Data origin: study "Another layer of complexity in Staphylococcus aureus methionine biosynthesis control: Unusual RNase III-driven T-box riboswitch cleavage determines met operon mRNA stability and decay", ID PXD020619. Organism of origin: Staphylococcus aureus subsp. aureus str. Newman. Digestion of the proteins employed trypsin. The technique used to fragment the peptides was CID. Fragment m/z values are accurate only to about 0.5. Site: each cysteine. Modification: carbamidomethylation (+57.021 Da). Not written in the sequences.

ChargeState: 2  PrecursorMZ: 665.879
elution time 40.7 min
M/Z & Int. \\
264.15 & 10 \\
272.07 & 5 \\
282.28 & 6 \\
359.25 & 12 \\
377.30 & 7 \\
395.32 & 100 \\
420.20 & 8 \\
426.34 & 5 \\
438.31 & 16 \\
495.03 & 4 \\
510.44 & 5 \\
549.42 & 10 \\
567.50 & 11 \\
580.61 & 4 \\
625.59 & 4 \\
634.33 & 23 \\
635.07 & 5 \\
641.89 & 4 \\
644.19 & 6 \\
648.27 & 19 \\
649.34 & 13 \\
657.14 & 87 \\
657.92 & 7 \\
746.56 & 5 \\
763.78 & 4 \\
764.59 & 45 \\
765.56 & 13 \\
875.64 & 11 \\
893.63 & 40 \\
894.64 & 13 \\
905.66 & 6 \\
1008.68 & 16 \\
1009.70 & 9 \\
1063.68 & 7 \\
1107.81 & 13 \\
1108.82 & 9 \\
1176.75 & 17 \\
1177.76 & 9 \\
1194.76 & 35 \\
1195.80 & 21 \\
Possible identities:
1. K[+8.0142]SVDEPLQTGIK[+8.0142] | 99%
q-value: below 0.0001; Source protein: ATP synthase subunit alpha (atpA, A6QIU9); Position in protein: 140-151
Peak labels:
420.20 → b4-H2O
426.34 → y4
438.31 → b4
549.42 → b5-H2O
567.50 → b5
657.14 → p-H2O++
746.56 → y7-H2O
764.59 → y7
765.56 → y7 iso1
875.64 → y8-H2O
893.63 → y8
894.64 → y8 iso1
905.66 → b8
1008.68 → y9
1009.70 → y9 iso1
1063.68 → b10
1107.81 → y10
1108.82 → y10 iso1
1176.75 → b11
1194.76 → y11
1195.80 → y11 iso1